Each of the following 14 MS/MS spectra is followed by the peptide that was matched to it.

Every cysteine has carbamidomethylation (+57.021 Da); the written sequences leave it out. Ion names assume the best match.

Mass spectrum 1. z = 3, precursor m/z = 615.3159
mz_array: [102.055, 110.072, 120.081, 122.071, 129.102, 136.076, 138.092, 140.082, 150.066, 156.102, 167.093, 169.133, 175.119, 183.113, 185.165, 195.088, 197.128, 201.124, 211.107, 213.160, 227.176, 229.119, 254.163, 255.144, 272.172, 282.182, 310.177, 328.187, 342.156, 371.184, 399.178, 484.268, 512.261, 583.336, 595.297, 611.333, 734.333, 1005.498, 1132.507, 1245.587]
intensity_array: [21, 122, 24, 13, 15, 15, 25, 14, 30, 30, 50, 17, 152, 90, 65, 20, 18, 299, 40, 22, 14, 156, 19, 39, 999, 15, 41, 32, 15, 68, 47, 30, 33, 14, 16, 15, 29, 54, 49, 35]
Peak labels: 175.119 y1 +R; 272.172 y2 +P; 1005.498 y9; 229.119 b2 +EV; 328.187 b3 +V; 254.163 y2-H2O; 255.144 y2-NH3; 211.107 b2-H2O; 310.177 b3-H2O; 102.055 a1; 201.124 a2; 167.093 GH-CO internal; 169.133 PV-CO internal; 185.165 VI-CO internal; 195.088 GH internal; 197.128 PV internal; 213.160 VI internal; 342.156 FGH internal; 399.178 GFGH internal; 110.072 imm H; 120.081 imm F; 136.076 imm Y
Candidate sequences:
1) EVVIGFGHPVYTTGDPR | highly likely

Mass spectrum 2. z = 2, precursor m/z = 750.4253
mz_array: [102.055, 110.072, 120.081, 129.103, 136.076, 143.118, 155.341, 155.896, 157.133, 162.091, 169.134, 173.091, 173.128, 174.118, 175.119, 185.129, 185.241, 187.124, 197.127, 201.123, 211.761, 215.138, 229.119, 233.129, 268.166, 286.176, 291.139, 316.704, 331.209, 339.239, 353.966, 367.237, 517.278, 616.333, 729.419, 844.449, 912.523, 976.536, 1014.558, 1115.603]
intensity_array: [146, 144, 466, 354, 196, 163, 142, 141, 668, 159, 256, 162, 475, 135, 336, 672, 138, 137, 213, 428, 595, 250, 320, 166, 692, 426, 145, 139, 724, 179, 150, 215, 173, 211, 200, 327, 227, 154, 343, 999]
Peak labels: 175.119 y1 +R; 331.209 y3 +GV; 517.278 y5 +AD; 616.333 y6 +V; 729.419 y7 +L; 844.449 y8 +D; 1014.558 y10 +GL; 1115.603 y11 +T; 185.129 b2 +AL; 286.176 b3 +T; 268.166 b3-H2O; 367.237 b4-H2O; 157.133 a2; 173.128 TV-CO internal; 197.127 LT-H2O internal; 201.123 TV internal; 215.138 LT internal; 229.119 LD internal
Candidate sequences:
1) ALTVTGLDLVADGVR | almost certain

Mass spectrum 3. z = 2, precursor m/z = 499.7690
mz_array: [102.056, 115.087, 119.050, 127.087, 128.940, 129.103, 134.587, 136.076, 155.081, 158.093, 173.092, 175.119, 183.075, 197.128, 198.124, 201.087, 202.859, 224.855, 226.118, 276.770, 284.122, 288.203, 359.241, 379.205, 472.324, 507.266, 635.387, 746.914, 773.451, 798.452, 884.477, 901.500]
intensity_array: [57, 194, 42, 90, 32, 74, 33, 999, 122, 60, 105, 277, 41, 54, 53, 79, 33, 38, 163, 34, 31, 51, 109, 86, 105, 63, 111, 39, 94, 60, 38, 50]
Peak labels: 175.119 y1 +R; 288.203 y2 +L; 359.241 y3 +A; 472.324 y4 +L; 635.387 y5 +Y; 798.452 y6 +Y; 201.087 b2 +EA; 158.093 y1-NH3; 183.075 b2-H2O; 102.056 a1; 173.092 a2; 136.076 imm Y
Candidate sequences:
1) EAYYLALR | almost certain

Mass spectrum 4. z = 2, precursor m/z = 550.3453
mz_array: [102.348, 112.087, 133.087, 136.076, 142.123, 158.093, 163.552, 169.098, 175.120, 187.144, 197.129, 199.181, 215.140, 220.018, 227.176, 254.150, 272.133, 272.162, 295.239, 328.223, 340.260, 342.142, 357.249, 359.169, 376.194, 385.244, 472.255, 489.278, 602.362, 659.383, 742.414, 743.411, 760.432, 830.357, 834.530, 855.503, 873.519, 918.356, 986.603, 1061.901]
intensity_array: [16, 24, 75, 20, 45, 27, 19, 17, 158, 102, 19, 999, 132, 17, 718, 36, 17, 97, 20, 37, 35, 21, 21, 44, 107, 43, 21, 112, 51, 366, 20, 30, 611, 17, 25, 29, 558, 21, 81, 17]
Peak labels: 175.120 y1 +R; 376.194 y3 +SN; 489.278 y4 +L; 602.362 y5 +L; 659.383 y6 +G; 760.432 y7 +T; 873.519 y8 +I; 986.603 y9 +L; 227.176 b2 +IL; 340.260 b3 +I; 158.093 y1-NH3; 272.133 y2-NH3; 359.169 y3-NH3; 472.255 y4-NH3; 742.414 y7-H2O; 743.411 y7-NH3; 855.503 y8-H2O; 199.181 a2; 187.144 IT-CO internal; 197.129 IT-H2O internal; 215.140 IT internal; 254.150 ITG-H2O internal; 272.162 ITG internal; 328.223 LIT internal; 385.244 LITG internal; 112.087 imm R-NH3
Candidate sequences:
1) ILITGLLSNR | almost certain

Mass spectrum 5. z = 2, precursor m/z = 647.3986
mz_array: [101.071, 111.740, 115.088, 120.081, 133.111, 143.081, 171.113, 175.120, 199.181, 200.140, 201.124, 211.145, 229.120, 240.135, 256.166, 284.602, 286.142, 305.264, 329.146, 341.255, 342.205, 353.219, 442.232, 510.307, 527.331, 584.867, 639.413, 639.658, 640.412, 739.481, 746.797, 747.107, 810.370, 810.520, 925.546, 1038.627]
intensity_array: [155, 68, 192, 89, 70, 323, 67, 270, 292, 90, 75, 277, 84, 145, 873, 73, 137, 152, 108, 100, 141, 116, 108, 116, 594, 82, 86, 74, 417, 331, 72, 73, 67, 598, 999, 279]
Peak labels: 175.120 y1 +R; 527.331 y5; 640.412 y6 +I; 739.481 y7 +V; 810.520 y8 +A; 925.546 y9 +D; 1038.627 y10 +I; 143.081 b2 +AA; 256.166 b3 +L; 510.307 y5-NH3; 115.088 a2; 171.113 AV internal; 201.124 ID-CO internal; 211.145 IP internal; 229.120 ID internal; 240.135 PAA internal; 286.142 DAV internal; 342.205 LID internal; 353.219 IPAA internal
Candidate sequences:
1) AALIDAVIPAAIR | almost certain

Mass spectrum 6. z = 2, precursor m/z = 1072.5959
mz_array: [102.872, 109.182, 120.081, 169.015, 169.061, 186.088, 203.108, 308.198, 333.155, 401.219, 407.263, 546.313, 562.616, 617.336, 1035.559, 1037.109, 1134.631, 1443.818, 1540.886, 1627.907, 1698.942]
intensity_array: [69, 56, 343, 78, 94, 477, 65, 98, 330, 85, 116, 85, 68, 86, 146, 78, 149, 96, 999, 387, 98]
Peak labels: 617.336 y6; 1035.559 y10; 1134.631 y11 +V; 1443.818 y14 +PLV; 1540.886 y15 +P; 1627.907 y16 +S; 1698.942 y17 +A; 186.088 b2 +AN; 333.155 b3 +F; 169.061 b2-NH3; 308.198 PPL internal; 407.263 PPLV internal; 120.081 imm F
Candidate sequences:
1) ANFLASPPLVVAYAIAGNVTR | highly likely

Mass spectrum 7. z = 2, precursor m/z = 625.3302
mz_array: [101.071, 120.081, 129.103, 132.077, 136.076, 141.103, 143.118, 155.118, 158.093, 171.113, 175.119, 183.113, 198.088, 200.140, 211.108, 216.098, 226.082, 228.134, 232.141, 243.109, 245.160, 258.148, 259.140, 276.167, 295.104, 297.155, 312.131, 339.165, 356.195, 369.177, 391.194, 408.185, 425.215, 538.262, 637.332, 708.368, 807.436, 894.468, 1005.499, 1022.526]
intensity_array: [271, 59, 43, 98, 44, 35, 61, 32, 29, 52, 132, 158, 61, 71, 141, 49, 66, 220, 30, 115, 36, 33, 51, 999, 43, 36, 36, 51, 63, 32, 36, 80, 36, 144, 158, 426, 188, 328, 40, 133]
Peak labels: 175.119 y1 +R; 276.167 y2 +T; 391.194 y3 +D; 538.262 y4 +F; 637.332 y5 +V; 708.368 y6 +A; 807.436 y7 +V; 894.468 y8 +S; 1022.526 y9 +Q; 228.134 b2 +LN; 356.195 b3 +Q; 158.093 y1-NH3; 259.140 y2-NH3; 1005.499 y9-NH3; 211.108 b2-NH3; 339.165 b3-NH3; 425.215 b4-H2O; 200.140 a2; 143.118 VA-CO internal; 171.113 VA internal; 198.088 QS-H2O internal; 216.098 QS internal; 243.109 NQ internal; 101.071 imm Q; 120.081 imm F
Candidate sequences:
1) LNQSVAVFDTR | almost certain

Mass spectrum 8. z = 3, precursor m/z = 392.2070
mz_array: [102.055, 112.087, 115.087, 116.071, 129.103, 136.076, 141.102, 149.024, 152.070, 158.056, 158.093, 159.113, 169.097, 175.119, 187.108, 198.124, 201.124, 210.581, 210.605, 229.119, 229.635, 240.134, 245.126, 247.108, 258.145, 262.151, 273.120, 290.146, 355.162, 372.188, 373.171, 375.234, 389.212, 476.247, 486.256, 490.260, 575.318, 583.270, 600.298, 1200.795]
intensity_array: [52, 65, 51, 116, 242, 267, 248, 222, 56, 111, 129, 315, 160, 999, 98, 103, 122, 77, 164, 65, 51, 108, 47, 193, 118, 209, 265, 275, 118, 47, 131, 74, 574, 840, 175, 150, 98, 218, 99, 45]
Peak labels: 175.119 y1 +R; 290.146 y2 +D; 389.212 y3 +V; 476.247 y4 +S; 575.318 y5 +V; 258.145 b2 +KE; 373.171 b3 +D; 486.256 b4 +I; 600.298 b5 +N; 158.093 y1-NH3; 273.120 y2-NH3; 372.188 y3-NH3; 240.134 b2-H2O; 355.162 b3-H2O; 583.270 b5-NH3; 159.113 VS-CO internal; 169.097 VS-H2O internal; 187.108 VS internal; 201.124 DI-CO internal; 229.119 DI internal; 102.055 imm E; 112.087 imm R-NH3
Candidate sequences:
1) KEDINVSVDR | almost certain

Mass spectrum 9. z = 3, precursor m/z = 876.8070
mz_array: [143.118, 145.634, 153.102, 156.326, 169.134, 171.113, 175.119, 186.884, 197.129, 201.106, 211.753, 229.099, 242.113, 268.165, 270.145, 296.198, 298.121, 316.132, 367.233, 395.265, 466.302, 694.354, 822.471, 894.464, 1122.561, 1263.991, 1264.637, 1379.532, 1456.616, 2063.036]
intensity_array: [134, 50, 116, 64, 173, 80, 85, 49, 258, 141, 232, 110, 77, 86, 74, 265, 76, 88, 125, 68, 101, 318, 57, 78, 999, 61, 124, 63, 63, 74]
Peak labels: 175.119 y1 +R; 694.354 y6; 894.464 y8 +SL; 1122.561 y10 +PM; 1264.637 y12 +AA; 171.113 b2 +AV; 268.165 b3 +P; 367.233 b4 +V; 466.302 b5 +V; 153.102 b2-H2O; 143.118 a2; 169.134 VP-CO internal; 197.129 VP internal; 201.106 PM-CO internal; 229.099 PM internal; 270.145 PTA internal; 296.198 VPV internal; 298.121 PMS-H2O internal; 316.132 PMS internal; 395.265 VPVV internal
Candidate sequences:
1) AVPVVVGTPTAISTAAAPMSLPASTYR | highly likely

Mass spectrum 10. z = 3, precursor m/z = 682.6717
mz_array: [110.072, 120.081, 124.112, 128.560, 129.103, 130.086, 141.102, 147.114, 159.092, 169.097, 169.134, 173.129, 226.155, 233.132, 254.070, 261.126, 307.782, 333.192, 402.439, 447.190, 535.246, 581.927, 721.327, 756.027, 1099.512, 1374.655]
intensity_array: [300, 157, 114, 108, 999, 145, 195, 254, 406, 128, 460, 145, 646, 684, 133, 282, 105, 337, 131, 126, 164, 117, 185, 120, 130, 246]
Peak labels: 147.114 y1 +K; 333.192 y2 +W; 535.246 y4 +SD; 721.327 y5 +W; 1374.655 y12; 261.126 b2 +M[+15.9949]L; 447.190 b4 +AD; 129.103 y1-H2O; 130.086 y1-NH3; 233.132 a2; 141.102 PA-CO internal; 169.097 PA internal; 226.155 PK internal; 159.092 imm W
Candidate sequences:
1) M[+15.9949]LADPKPASLGDIWSDWK | highly likely

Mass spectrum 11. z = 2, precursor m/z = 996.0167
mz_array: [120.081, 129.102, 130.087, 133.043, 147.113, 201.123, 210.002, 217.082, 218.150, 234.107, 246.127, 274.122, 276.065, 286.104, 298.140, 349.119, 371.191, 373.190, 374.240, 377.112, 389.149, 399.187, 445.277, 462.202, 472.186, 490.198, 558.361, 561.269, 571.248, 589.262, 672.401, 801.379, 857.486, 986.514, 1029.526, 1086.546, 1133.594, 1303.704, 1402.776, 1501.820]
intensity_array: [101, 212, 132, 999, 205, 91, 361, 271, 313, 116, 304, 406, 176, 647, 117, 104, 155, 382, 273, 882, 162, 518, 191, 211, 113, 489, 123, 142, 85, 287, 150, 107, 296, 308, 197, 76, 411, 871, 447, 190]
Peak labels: 147.113 y1 +K; 218.150 y2 +A; 374.240 y4 +GV; 445.277 y5 +A; 558.361 y6 +L; 672.401 y7 +N; 857.486 y9 +GQ; 986.514 y10 +E; 1133.594 y11 +F; 1303.704 y13 +GL; 1402.776 y14 +V; 1501.820 y15 +V; 217.082 b2 +TD; 377.112 b3 +C; 490.198 b4 +L; 589.262 b5 +V; 129.102 y1-H2O; 130.087 y1-NH3; 201.123 y2-NH3; 472.186 b4-H2O; 571.248 b5-H2O; 349.119 a3; 462.202 a4; 561.269 a5; 246.127 CL-CO internal; 274.122 CL internal; 276.065 DC internal; 373.190 CLV internal; 389.149 DCL internal; 120.081 imm F; 133.043 imm C(cam)
Candidate sequences:
1) TDCLVVGLFEGQNLAGVAK | almost certain

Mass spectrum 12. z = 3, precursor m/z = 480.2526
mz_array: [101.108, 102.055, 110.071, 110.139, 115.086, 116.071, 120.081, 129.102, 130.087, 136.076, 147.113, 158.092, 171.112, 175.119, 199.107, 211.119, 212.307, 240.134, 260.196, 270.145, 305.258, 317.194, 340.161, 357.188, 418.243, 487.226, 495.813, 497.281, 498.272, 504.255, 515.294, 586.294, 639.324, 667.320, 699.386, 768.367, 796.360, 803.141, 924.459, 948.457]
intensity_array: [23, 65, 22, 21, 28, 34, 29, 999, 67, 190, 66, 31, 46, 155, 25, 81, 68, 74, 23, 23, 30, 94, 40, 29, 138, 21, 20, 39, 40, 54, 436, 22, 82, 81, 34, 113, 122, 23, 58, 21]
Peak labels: 175.119 y1 +R; 317.194 y3 +AA; 418.243 y4 +T; 515.294 y5 +P; 357.188 b3 +ARE; 504.255 b4 +F; 667.320 b5 +Y; 796.360 b6 +E; 924.459 b7 +K; 158.092 y1-NH3; 497.281 y5-H2O; 498.272 y5-NH3; 211.119 b2-NH3; 340.161 b3-NH3; 487.226 b4-NH3; 639.324 a5; 768.367 a6; 171.112 PT-CO internal; 199.107 PT internal; 270.145 PTA internal; 101.108 imm K; 102.055 imm E; 120.081 imm F; 136.076 imm Y
Candidate sequences:
1) AREFYEKPTAAR | almost certain

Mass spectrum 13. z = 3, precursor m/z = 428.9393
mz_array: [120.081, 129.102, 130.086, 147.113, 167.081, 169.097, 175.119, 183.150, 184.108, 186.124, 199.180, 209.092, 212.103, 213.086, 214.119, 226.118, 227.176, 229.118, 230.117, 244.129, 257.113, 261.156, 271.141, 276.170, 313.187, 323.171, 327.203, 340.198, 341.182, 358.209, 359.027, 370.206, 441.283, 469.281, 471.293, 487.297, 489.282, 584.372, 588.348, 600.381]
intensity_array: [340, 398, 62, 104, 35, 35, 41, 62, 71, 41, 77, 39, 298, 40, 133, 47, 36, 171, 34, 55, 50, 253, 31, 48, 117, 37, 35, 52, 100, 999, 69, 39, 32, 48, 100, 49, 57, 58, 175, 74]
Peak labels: 147.113 y1 +K; 261.156 y2 +N; 358.209 y3 +P; 471.293 y4 +I; 584.372 y5 +L; 276.170 b2 +FK; 489.282 b4 +VN; 588.348 b5 +V; 129.102 y1-H2O; 130.086 y1-NH3; 244.129 y2-NH3; 340.198 y3-H2O; 341.182 y3-NH3; 184.108 PN-CO internal; 186.124 VN-CO internal; 199.180 LL-CO internal; 212.103 PN internal; 214.119 VN internal; 227.176 LL internal; 313.187 VNV internal; 327.203 NVL internal; 441.283 KVNV internal; 120.081 imm F
Candidate sequences:
1) FKVNVLLIPNK | almost certain

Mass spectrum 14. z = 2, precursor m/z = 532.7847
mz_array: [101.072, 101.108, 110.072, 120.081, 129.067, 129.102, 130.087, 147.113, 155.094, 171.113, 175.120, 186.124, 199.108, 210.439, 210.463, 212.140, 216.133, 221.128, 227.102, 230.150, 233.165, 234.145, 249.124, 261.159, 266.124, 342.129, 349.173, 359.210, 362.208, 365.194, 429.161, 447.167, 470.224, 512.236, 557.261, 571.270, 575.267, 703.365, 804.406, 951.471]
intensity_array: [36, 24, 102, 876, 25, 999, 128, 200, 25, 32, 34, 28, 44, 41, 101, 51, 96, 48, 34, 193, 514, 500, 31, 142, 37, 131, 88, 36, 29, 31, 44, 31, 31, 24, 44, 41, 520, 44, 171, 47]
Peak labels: 147.113 y1 +K; 234.145 y2 +S; 349.173 y3 +D; 575.267 y5 +PE; 703.365 y6 +K; 804.406 y7 +T; 951.471 y8 +F; 261.159 b2 +LF; 362.208 b3 +T; 129.102 y1-H2O; 130.087 y1-NH3; 216.133 y2-H2O; 557.261 y5-H2O; 233.165 a2; 199.108 PE-CO internal; 212.140 TK-H2O internal; 221.128 FT-CO internal; 227.102 PE internal; 230.150 TK internal; 249.124 FT internal; 342.129 PED internal; 429.161 PEDS internal; 470.224 KPED internal; 101.108 imm K; 120.081 imm F
Candidate sequences:
1) LFTKPEDSK | almost certain

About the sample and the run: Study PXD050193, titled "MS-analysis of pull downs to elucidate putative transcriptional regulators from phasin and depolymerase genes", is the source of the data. Sampled organism(s): Cupriavidus necator H16. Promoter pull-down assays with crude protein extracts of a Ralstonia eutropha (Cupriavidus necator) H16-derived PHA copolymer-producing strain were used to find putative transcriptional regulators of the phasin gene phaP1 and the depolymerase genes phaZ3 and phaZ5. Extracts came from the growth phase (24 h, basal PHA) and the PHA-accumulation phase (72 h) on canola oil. The digestion used trypsin. The instrument used was Q Exactive HF. Charge deconvolution was applied to those fragments whose charge was readable.